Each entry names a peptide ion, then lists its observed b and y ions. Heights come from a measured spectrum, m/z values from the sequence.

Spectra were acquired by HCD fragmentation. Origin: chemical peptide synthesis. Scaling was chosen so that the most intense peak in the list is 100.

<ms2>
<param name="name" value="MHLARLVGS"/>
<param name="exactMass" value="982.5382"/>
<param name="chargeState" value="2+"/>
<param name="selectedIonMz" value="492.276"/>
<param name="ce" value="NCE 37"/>
<mz>106.050 163.071 269.107 305.168 361.710 382.191 426.756 531.325 602.362 609.329 715.446 722.413 852.505</mz>
<intensity>4 3 56 7 3 8 24 4 46 4 100 2 16</intensity>
<ion>"y1" "y2" "b2" "b5^2" "b6^2" "b3" "y8^2" "y5" "y6" "b5" "y7" "b6" "y8"</ion>
</ms2>

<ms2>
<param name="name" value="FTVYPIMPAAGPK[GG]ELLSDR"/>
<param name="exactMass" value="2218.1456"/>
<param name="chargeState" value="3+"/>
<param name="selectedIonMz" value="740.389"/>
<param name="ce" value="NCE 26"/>
<mz>175.119 249.123 348.192 377.178 490.262 511.255 536.293 564.804 600.323 603.346 684.367 721.392 732.389 749.888 806.430 852.432 854.956 936.488 986.022 1036.546 1071.579 1128.601 1199.638 1270.675 1367.728 1498.768</mz>
<intensity>2 14 11 3 2 7 5 6 3 2 40 1 2 21 3 2 100 39 8 1 3 7 2 2 16 2</intensity>
<ion>"y1" "b2" "b3" "y3" "y4" "b4" "y8^2" "y9^2" "y10^2" "y5" "y12^2" "b6" "y6" "y13^2" "y14^2" "b7" "y15^2" "y16^2" "y17^2" "y18^2" "y8" "y9" "y10" "y11" "y12" "y13"</ion>
</ms2>

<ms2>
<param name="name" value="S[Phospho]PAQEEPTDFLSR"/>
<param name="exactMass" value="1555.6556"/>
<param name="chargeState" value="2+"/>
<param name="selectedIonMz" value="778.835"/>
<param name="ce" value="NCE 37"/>
<mz>175.119 262.151 265.058 336.096 375.235 418.219 464.154 522.303 637.330 738.378 835.431 964.473 1093.516 1221.575 1292.612</mz>
<intensity>13 9 14 14 7 6 2 57 9 7 100 34 42 57 9</intensity>
<ion>"y1" "y2" "b2" "b3" "y3" "y7^2" "b4" "y4" "y5" "y6" "y7" "y8" "y9" "y10" "y11"</ion>
</ms2>

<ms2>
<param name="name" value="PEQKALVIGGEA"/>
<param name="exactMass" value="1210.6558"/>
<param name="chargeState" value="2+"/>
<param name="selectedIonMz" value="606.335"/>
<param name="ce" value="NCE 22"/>
<mz>219.098 227.103 276.119 333.140 355.161 440.269 446.225 468.779 483.256 497.290 545.293 554.293 561.811 658.377 667.377 766.446 857.509 879.530 936.551 985.568 993.573 1114.610</mz>
<intensity>9 24 8 43 12 11 47 3 7 3 24 8 100 5 27 38 4 49 8 13 11 3</intensity>
<ion>"y2" "b2" "y3" "y4" "b3" "b8^2" "y5" "b9^2" "b4" "b10^2" "y6" "b5" "b11^2" "y7" "b6" "b7" "y9" "b8" "b9" "y10" "b10" "y11"</ion>
</ms2>

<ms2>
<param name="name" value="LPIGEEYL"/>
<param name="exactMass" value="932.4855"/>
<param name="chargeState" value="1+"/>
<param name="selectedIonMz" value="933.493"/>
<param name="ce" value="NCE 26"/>
<mz>211.144 324.228 424.208 510.292 610.272 639.335 723.356 802.398 820.409</mz>
<intensity>30 18 7 44 10 100 9 82 76</intensity>
<ion>"b2" "b3" "y3" "b5" "y5" "b6" "y6" "b7" "y7"</ion>
</ms2>

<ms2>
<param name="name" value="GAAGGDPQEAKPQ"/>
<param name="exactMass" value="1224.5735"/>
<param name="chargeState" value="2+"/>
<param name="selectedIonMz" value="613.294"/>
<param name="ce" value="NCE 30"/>
<mz>129.066 147.076 200.103 244.129 257.124 372.224 399.211 429.173 443.261 513.746 540.259 549.265 572.304 783.327 797.415 854.364 912.442 969.464 1026.485</mz>
<intensity>22 18 20 70 13 15 84 23 16 5 6 17 20 8 100 11 7 7 24</intensity>
<ion>"b2" "y1" "b3" "y2" "b4" "y3" "y7^2" "b6" "y4" "y10^2" "b12^2" "y11^2" "y5" "b9" "y7" "b10" "y8" "y9" "y10"</ion>
</ms2>

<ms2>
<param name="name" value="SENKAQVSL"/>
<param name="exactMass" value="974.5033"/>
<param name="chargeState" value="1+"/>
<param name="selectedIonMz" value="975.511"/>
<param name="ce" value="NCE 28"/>
<mz>217.082 331.125 459.220 530.257 645.393 658.315 757.384 759.436 844.416</mz>
<intensity>7 12 23 55 9 57 100 11 19</intensity>
<ion>"b2" "b3" "b4" "b5" "y6" "b6" "b7" "y7" "b8"</ion>
</ms2>

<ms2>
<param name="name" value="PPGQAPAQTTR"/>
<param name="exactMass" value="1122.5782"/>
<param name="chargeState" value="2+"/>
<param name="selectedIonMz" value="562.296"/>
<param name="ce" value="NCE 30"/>
<mz>175.119 195.113 252.134 276.167 337.185 377.214 380.193 436.733 451.230 513.770 576.310 673.363 744.400 747.378 872.458 929.480 949.474 1026.533</mz>
<intensity>7 4 3 2 5 2 9 2 12 100 2 65 25 3 6 28 2 31</intensity>
<ion>"y1" "b2" "b3" "y2" "y6^2" "y3" "b4" "y8^2" "b5" "y10^2" "y5" "y6" "y7" "b8" "y8" "y9" "b10" "y10"</ion>
</ms2>

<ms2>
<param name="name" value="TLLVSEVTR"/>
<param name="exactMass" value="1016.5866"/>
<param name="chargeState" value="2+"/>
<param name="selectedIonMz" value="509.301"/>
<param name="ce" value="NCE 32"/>
<mz>175.119 215.139 276.167 328.223 375.235 427.292 504.278 591.310 690.378 803.462 916.546</mz>
<intensity>7 100 3 26 9 1 7 79 67 89 1</intensity>
<ion>"y1" "b2" "y2" "b3" "y3" "b4" "y4" "y5" "y6" "y7" "y8"</ion>
</ms2>

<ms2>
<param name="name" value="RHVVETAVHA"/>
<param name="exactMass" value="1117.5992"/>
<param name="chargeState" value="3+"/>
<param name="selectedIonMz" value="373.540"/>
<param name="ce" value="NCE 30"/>
<mz>147.587 197.121 227.114 246.656 249.637 294.167 311.177 326.182 361.701 393.236 397.219 492.304 498.267 621.347 627.310 722.394 726.378 793.432</mz>
<intensity>14 15 97 11 1 100 10 15 11 97 14 12 19 7 19 5 5 15</intensity>
<ion>"b2^2" "b3^2" "y2" "b4^2" "y5^2" "b2" "b5^2" "y3" "b6^2" "b3" "y4" "b4" "y5" "b5" "y6" "b6" "y7" "b7"</ion>
</ms2>

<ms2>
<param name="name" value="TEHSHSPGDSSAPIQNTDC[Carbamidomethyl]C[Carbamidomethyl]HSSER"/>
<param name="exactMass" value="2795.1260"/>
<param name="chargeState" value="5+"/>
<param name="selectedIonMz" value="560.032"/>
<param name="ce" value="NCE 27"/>
<mz>175.119 391.194 430.850 465.179 468.177 474.694 478.226 518.210 525.690 535.224 561.726 576.214 597.245 615.284 633.235 645.771 679.279 697.265 702.313 753.807 775.315 802.333 935.346 1050.373 1193.482</mz>
<intensity>5 5 8 3 9 9 6 5 22 18 27 22 100 6 63 23 7 31 10 5 7 6 4 7 9</intensity>
<ion>"y1" "y3" "b13^3" "y11^3" "y7^2" "b9^2" "y4" "b10^2" "y8^2" "y13^3" "b11^2" "y9^2" "b12^2" "y5" "y10^2" "b13^2" "b6" "y11^2" "b14^2" "y12^2" "y6" "y13^2" "y7" "y8" "b12"</ion>
</ms2>

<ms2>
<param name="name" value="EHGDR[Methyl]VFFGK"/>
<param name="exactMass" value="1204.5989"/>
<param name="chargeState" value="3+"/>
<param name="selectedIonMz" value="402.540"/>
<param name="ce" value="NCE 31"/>
<mz>147.113 204.134 267.109 305.141 351.203 384.232 428.209 441.745 470.256 498.271 530.254 538.785 597.340 855.411 939.505</mz>
<intensity>37 46 29 2 21 16 10 8 100 14 8 15 4 4 5</intensity>
<ion>"y1" "y2" "b2" "b5^2" "y3" "y6^2" "b7^2" "y7^2" "y8^2" "y4" "b9^2" "y9^2" "y5" "b7" "y8"</ion>
</ms2>

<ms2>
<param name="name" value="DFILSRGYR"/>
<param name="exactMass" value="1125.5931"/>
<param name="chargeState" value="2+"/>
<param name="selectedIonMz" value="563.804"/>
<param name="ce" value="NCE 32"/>
<mz>175.119 263.103 276.156 319.672 376.187 395.204 432.756 489.271 506.290 638.337 732.404 751.421 864.505 952.489</mz>
<intensity>13 25 1 1 9 6 6 1 100 3 2 4 1 6</intensity>
<ion>"y1" "b2" "y4^2" "y5^2" "b3" "y3" "y7^2" "b4" "y8^2" "y5" "b6" "y6" "y7" "b8"</ion>
</ms2>